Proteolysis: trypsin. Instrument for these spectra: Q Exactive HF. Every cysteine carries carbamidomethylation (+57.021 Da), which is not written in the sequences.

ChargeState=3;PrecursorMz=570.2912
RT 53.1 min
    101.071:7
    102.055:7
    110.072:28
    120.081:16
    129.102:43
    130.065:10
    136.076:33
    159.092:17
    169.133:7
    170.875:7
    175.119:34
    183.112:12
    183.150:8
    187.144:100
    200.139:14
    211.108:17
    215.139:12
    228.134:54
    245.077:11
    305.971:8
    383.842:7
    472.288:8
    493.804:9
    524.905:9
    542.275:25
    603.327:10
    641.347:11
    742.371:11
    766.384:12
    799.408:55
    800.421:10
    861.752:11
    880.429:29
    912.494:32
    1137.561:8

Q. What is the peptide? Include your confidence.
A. TLEDIEKNYMSPLR (very strong, 99%)

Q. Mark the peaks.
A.
Imm-E: 102.055
Imm-Y: 136.076
y1: 175.119
a2: 187.144
b2: 215.139
y4-NH3++: 228.134
int ED: 245.077
y4: 472.288
y5: 603.327
y6: 766.384
y7: 880.429
y9: 1137.561

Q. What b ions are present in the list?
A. b2.

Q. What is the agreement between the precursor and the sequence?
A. +0.9 ppm, based on a calculated m/z of 570.2907.

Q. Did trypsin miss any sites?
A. 1 missed, following K7.